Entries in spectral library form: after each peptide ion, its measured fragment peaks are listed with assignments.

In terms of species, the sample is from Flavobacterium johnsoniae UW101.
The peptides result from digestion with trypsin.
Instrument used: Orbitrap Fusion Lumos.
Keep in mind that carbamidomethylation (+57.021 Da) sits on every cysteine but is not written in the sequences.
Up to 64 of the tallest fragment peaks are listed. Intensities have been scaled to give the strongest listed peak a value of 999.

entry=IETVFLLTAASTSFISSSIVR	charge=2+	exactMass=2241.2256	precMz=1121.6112
ion at 175.118, 244 (y1)
ion at 201.122, 55 (int TV)
ion at 213.086, 59
ion at 215.138, 90 (a2)
ion at 227.174, 50 (int LL)
ion at 233.165, 85 (int FL-CO)
ion at 243.133, 238 (b2)
ion at 247.143, 120 (int VF)
ion at 257.160, 94 (y2-NH3)
ion at 261.159, 190 (int FL)
ion at 303.168, 52
ion at 312.154, 106
ion at 326.170, 264 (b3-H2O)
ion at 344.180, 229 (b3)
ion at 348.190, 180 (int TVF)
ion at 360.227, 110 (int VFL)
ion at 374.241, 89 (int FLL)
ion at 397.206, 91
ion at 397.243, 83
ion at 419.228, 50
ion at 425.238, 124 (b4-H2O)
ion at 443.259, 99
ion at 449.233, 60
ion at 459.223, 55
ion at 461.273, 63 (int TVFL)
ion at 473.238, 53
ion at 474.302, 66 (y4)
ion at 477.233, 132 (int ETVF)
ion at 503.286, 60
ion at 538.320, 62
ion at 544.308, 61 (y5-NH3)
ion at 545.293, 52
ion at 556.347, 124
ion at 561.336, 89 (y5)
ion at 562.325, 81 (a5)
ion at 572.304, 146 (b5-H2O)
ion at 574.360, 69
ion at 579.310, 64
ion at 587.323, 52
ion at 590.318, 159 (b5)
ion at 648.366, 236 (y6)
ion at 657.397, 61
ion at 685.390, 124 (b6-H2O)
ion at 703.400, 113 (b6)
ion at 761.448, 169 (y7)
ion at 777.711, 53
ion at 908.515, 229 (y8)
ion at 995.547, 330 (y9)
ion at 1078.579, 69 (y10-H2O)
ion at 1096.594, 301 (y10)
ion at 1147.596, 66
ion at 1165.610, 81 (y11-H2O)
ion at 1183.625, 741 (y11)
ion at 1236.637, 95
ion at 1254.661, 959 (y12)
ion at 1307.678, 82 (y13-H2O)
ion at 1325.697, 798 (y13)
ion at 1382.714, 82
ion at 1408.722, 114
ion at 1426.744, 999 (y14)
ion at 1521.817, 96 (y15-H2O)
ion at 1539.826, 658 (y15)
ion at 1652.911, 270 (y16)
ion at 1799.979, 194 (y17)
ID confidence: very high, 99%

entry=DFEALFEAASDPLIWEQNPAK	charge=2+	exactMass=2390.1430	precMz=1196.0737
ion at 156.910, 63
ion at 178.220, 118
ion at 183.148, 85 (int PL-CO)
ion at 201.086, 211 (int EA)
ion at 211.143, 160 (int PL)
ion at 235.106, 583 (a2)
ion at 243.108, 113 (int QN)
ion at 249.123, 122 (int FE-CO)
ion at 263.102, 586 (b2)
ion at 277.117, 378 (int FE)
ion at 315.202, 632 (y3)
ion at 324.227, 173 (int PLI)
ion at 326.170, 120 (int DPL)
ion at 348.154, 488 (int FEA)
ion at 354.140, 87
ion at 376.149, 115
ion at 390.200, 130 (int LFE)
ion at 392.144, 999 (b3)
ion at 411.186, 98
ion at 412.217, 119 (y4-NH3)
ion at 413.201, 92 (int SDPL)
ion at 416.215, 85
ion at 417.174, 101
ion at 429.243, 336 (y4)
ion at 433.242, 118
ion at 443.228, 85
ion at 444.184, 121 (int WEQ)
ion at 444.230, 104
ion at 445.171, 126 (b4-H2O)
ion at 461.239, 164 (int FEAL)
ion at 463.181, 980 (b4)
ion at 526.284, 160
ion at 531.787, 91
ion at 540.278, 140 (y5-NH3)
ion at 543.376, 88
ion at 549.563, 82
ion at 557.302, 252 (y5)
ion at 558.227, 97 (int WEQN)
ion at 576.264, 241 (b5)
ion at 610.249, 93
ion at 639.346, 185 (int PLIWE)
ion at 686.344, 397 (y6)
ion at 723.328, 85 (b6)
ion at 724.334, 90
ion at 767.402, 102 (int PLIWEQ)
ion at 797.403, 131
ion at 855.397, 158 (y7-NH3)
ion at 872.422, 874 (y7)
ion at 881.441, 180
ion at 985.504, 200 (y8)
ion at 1067.447, 95
ion at 1178.618, 154 (y10-NH3)
ion at 1311.666, 123
ion at 1397.703, 131 (y12)
ion at 1398.693, 170
ion at 1468.720, 188
ion at 1497.372, 105
ion at 1540.762, 131
ID confidence: very high, 99%